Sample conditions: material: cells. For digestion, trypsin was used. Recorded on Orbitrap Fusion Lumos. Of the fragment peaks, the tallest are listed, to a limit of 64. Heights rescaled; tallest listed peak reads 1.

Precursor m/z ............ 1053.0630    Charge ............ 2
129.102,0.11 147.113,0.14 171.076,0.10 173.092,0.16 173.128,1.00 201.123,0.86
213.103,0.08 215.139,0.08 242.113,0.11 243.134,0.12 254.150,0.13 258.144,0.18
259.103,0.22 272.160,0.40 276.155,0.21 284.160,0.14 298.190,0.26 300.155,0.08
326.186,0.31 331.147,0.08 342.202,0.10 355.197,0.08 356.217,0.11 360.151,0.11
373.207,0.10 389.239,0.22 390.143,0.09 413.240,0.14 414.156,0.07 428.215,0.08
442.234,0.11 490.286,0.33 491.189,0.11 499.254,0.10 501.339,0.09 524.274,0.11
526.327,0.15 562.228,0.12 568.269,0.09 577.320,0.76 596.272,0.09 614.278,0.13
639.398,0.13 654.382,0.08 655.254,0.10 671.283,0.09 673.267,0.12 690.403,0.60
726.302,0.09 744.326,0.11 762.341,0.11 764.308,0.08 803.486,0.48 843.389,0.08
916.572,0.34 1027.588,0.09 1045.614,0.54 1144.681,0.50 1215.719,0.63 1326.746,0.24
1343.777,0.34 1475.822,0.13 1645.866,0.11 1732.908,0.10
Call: TVATSGNMQAVELLLSTLEK (99%)
Mods: none | Intensity explained: 77% | Backbone bonds with an ion: 16 of 19 | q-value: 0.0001 | Observed mass: 2104.111 Da | Order taken from the database: T1-V2, G6-M8
Matched peaks:
129.102  y1-H2O
147.113  y1
173.092  AT internal
173.128  a2
201.123  b2
215.139  TL internal
243.134  EL internal
254.150  b3-H2O
258.144  y2-H2O
259.103  SGN internal
272.160  b3
276.155  y2
300.155  AVE internal
342.202  VEL internal
355.197  b4-H2O
356.217  ELL internal
360.151  TSGN internal
373.207  b4
389.239  y3
390.143  SGNM internal
413.240  AVEL internal
428.215  QAVE internal
442.234  b5-H2O
490.286  y4
499.254  b6-H2O
577.320  y5
614.278  b7-NH3
690.403  y6
762.341  b8
803.486  y7
916.572  y8
1045.614  y9
1144.681  y10
1215.719  y11
1326.746  y12-NH3
1343.777  y12
1645.866  y15
1732.908  y16